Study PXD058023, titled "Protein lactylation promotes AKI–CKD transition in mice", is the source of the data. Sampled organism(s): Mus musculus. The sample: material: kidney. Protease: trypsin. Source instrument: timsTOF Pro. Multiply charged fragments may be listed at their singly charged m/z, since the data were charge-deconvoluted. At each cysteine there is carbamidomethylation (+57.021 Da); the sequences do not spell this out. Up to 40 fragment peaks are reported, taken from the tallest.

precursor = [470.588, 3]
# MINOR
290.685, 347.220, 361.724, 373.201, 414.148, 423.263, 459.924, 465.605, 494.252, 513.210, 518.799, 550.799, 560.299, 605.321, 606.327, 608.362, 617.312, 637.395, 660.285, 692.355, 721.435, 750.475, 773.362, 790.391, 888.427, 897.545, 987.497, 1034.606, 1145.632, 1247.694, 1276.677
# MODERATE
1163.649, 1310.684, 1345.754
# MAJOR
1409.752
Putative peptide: VM[+15.9949]EHFIK[+86.0368]LYK (very likely, 90%)
Modifications: oxidation on M2 and hydroxyisobutyrylation on K7
Chemical formula: C67H104N14O17S
Calculated monoisotopic mass: 1408.7425 Da
Explained intensity: 79%
Bonds covered: 8 of 9
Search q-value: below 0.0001
Source protein: Endoplasmic reticulum chaperone BiP (Hspa5, P20029)
Organism: Mus musculus
Precursor neutral mass: 1408.742 Da
Residues whose order the peaks leave open: Y9-K10
Fragment matches: {"int M[+15.9949]EH": 414.148, "y3": 423.263, "b7^2": 494.252, "b4": 513.210, "b8^2": 550.799, "y4": 637.395, "b5": 660.285, "y5": 750.475, "b6": 773.362, "y6": 897.545, "b7": 987.497, "y7": 1034.606, "y8-H2O": 1145.632, "y8": 1163.649, "y9": 1310.684, "prec": 1409.752}